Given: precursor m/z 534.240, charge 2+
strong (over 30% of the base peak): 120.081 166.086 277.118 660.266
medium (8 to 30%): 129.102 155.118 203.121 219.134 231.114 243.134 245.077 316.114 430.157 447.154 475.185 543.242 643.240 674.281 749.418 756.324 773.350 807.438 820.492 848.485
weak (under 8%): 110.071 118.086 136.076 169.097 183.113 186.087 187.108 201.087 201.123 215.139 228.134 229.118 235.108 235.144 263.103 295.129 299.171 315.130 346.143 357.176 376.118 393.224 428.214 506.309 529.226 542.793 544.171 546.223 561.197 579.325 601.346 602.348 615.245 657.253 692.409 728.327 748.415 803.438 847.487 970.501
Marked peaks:
| m/z | ion |
|---|---|
| 166.086 | y1 +F |
| 295.129 | y2 +E |
| 231.114 | b2 +VM |
| 346.143 | b3 +D |
| 475.185 | b4 +E |
| 546.223 | b5 +A |
| 660.266 | b6 +N |
| 773.350 | b7 +L |
| 277.118 | y2-H2O |
| 643.240 | b6-NH3 |
| 756.324 | b7-NH3 |
| 203.121 | a2 |
| 186.087 | internal-AN |
| 201.087 | internal-EA |
| 215.139 | internal-LE-CO |
| 228.134 | internal-NL |
| 243.134 | internal-LE |
| 245.077 | internal-DE |
| 299.171 | internal-ANL |
| 315.130 | internal-EAN |
| 316.114 | internal-DEA |
| 357.176 | internal-NLE |
| 376.118 | internal-MDE |
| 428.214 | internal-EANL |
| 430.157 | internal-DEAN |
| 447.154 | internal-MDEA |
| 120.081 | imm(F) |
Assignment: VMDEANLEF [very strong]
PTMs: none
Elemental formula: C46H70N10O17S
Theoretical neutral mass: 1066.4641 Da
Bond coverage: 7 of 8

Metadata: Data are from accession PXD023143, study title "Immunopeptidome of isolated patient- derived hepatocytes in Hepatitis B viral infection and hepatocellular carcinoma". Sample species: Homo sapiens. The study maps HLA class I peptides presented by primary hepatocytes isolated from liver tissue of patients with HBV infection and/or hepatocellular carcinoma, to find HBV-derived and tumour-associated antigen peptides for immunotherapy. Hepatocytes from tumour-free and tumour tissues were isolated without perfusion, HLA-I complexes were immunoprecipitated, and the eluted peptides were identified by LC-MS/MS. Sample conditions: extract: HLA-I bound peptides (immunoprecipitation). Protease: none. Instrument used: Orbitrap Fusion Lumos. Fragmentation used: HCD.